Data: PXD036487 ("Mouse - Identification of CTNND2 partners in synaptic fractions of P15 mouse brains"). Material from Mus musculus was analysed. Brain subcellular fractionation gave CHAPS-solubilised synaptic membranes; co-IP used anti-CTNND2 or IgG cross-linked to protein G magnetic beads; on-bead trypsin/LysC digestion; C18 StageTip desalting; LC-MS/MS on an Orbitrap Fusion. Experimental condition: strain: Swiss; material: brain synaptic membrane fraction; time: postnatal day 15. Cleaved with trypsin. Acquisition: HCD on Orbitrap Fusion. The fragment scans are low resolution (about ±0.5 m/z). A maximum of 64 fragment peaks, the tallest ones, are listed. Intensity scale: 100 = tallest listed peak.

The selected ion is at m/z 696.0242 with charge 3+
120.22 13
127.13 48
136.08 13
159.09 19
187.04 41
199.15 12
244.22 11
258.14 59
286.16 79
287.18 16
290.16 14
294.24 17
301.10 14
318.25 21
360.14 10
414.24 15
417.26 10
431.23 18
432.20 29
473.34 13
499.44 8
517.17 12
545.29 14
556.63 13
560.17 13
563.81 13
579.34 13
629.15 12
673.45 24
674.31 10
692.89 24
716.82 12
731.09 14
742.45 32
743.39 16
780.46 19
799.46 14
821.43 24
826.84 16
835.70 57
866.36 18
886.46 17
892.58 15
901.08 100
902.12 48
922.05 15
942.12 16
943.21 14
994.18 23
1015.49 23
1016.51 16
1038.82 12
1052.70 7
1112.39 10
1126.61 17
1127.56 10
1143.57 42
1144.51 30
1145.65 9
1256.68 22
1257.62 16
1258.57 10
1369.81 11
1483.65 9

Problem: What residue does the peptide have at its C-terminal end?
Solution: The residue is lysine (K).

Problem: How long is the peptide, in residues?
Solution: Residue count: 16.

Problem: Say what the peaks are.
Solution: {"294.24": "y2 +FK", "431.23": "y3 +H", "560.17": "y4 +E", "673.45": "y5 +L", "886.46": "y7 +NV", "1015.49": "y8 +E", "1143.57": "y9 +Q", "1256.68": "y10 +I", "629.15": "y10 2+", "1369.81": "y11 +L", "1483.65": "y12 +N", "742.45": "y12 2+", "835.70": "y13 2+ +W", "901.08": "y14 2+ +M", "994.18": "y15 2+ +W", "286.16": "b2 +VW", "417.26": "b3 +M", "414.24": "y3-NH3", "499.44": "y8-H2O 2+", "258.14": "a2", "120.22": "imm. F", "159.09": "imm. W", "674.31": "y5 iso1", "1016.51": "y8 iso1", "1144.51": "y9 iso1", "1257.62": "y10 iso1"}

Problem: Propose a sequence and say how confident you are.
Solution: VWMWNLIQENVLEHFK, confident, 99%

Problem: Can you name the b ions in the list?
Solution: b2 and b3.

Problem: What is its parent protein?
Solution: Methylmalonic aciduria type A homolog, mitochondrial (Mmaa, Q8C7H1), residues 362 to 377.

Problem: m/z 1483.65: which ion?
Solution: The peak at m/z 1483.65 is the ion y12, which here means the last 12 residues (NLIQENVLEHFK), charge 1+.

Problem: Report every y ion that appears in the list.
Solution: y2, y3, y4, y5, y7, y8, y9, y10, y11, y12, y13, y14 and y15.